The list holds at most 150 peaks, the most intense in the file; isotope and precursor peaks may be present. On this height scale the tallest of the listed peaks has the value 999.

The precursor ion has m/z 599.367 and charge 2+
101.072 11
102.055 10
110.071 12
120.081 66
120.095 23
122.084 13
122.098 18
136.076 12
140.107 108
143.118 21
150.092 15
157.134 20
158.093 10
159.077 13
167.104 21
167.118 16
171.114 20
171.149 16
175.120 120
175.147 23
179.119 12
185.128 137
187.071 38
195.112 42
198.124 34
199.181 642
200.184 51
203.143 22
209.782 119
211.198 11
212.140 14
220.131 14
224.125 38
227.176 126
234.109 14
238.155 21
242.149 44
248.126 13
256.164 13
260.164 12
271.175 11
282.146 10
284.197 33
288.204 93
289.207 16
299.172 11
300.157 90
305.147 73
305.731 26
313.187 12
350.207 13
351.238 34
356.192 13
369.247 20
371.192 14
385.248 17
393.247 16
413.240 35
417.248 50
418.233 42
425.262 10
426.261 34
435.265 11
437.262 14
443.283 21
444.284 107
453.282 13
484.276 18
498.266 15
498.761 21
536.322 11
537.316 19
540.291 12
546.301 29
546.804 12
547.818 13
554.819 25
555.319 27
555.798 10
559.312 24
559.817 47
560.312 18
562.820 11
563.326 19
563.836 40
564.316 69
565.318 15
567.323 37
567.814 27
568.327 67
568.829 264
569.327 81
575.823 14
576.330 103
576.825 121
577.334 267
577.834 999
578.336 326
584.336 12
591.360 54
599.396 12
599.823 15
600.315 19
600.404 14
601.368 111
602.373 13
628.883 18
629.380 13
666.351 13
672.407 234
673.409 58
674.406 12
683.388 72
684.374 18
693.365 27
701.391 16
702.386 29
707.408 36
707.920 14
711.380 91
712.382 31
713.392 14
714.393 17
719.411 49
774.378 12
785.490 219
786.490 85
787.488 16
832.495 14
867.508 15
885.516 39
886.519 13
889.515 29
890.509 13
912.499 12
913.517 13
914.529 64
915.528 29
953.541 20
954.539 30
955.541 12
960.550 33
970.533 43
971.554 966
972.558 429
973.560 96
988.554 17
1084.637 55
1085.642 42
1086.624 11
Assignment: LIGELAK[+56.0262]EIR 90%
Mods: propionylation on K7 | Theoretical neutral mass: 1196.7129 Da | Explained intensity: 43% | Bond coverage: 9 of 9 | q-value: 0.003 | Order not shown by the fragments: none
Identified fragments: 175.120 [y1], 288.204 [y2], 417.248 [y3], 601.368 [y4], 672.407 [y5], 785.490 [y6], 393.247 [y6++], 914.529 [y7], 971.554 [y8], 1084.637 [y9], 227.176 [b2], 284.197 [b3], 413.240 [b4], 158.093 [y1-NH3], 271.175 [y2-NH3], 584.336 [y4-NH3], 953.541 [y8-H2O], 199.181 [a2], 385.248 [a4], 282.146 [internal IGE-H2O], 300.157 [internal IGE], 369.247 [internal LAK[+56.0262]], 371.192 [internal GELA], 102.055 [imm E], 200.184 [a2 13C], 289.207 [y2 13C], 602.373 [y4 13C], 673.409 [y5 13C], 786.490 [y6 13C], 787.488 [y6 13C2], 915.528 [y7 13C], 972.558 [y8 13C], 973.560 [y8 13C2], 1085.642 [y9 13C]

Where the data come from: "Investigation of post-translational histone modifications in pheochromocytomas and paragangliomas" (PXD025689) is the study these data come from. Source species: Homo sapiens. Sample conditions: extract: histone enrichment, propionylation and phenyl isocyanate derivatisation. Proteolytic enzyme: trypsin. Instrument of acquisition: Q Exactive HF.